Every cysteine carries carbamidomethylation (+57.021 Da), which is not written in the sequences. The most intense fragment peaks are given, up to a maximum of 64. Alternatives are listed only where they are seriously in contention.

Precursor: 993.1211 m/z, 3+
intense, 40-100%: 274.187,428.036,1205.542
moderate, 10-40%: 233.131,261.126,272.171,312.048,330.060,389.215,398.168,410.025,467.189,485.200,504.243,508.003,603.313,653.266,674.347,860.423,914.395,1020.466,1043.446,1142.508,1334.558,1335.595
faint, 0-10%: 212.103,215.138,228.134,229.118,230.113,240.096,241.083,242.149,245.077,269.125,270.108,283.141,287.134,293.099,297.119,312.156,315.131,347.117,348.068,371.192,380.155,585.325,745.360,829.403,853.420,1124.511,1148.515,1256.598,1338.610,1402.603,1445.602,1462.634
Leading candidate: (-17.03)-QGTQSWKDEVLM(+15.99)IQEGQCWAVDDVR - very high, 99%
Modified residues: cyclisation to pyroglutamate on the N-terminus and oxidation on M12
Elemental formula: C127H193N35O44S2
Intensity explained: 69%
Cleavages seen: 17 of 24
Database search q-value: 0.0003
Identified fragments:
internal-TQ-H2O: 212.10
internal-EV: 229.12
internal-TQ: 230.11
internal-LM(+15.99)-CO: 233.13
internal-IQ: 242.15
internal-DE: 245.08
internal-LM(+15.99): 261.13
internal-GTQ-H2O: 269.13
b3: 270.11
y2: 274.19
internal-GTQ: 287.13
internal-QEG-H2O: 297.12
internal-QEG: 315.13
internal-CW: 347.12
internal-IQE: 371.19
b4-H2O: 380.16
y3: 389.22
b4: 398.17
b5-H2O: 467.19
b5: 485.20
y4: 504.24
y5: 603.31
b6-H2O: 653.27
y6: 674.35
y7: 860.42
b8: 914.40
y8: 1020.47
b9: 1043.45
b10-H2O: 1124.51
b10: 1142.51
y9: 1148.52
y10: 1205.54
y11: 1334.56
y12-NH3: 1445.60
y12: 1462.63

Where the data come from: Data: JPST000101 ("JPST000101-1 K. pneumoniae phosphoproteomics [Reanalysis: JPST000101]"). The sample material stems from Klebsiella pneumoniae. Sample conditions: extract: phosphopeptide enrichment. Proteins were proteolysed with trypsin. Spectra were acquired on TripleTOF 5600.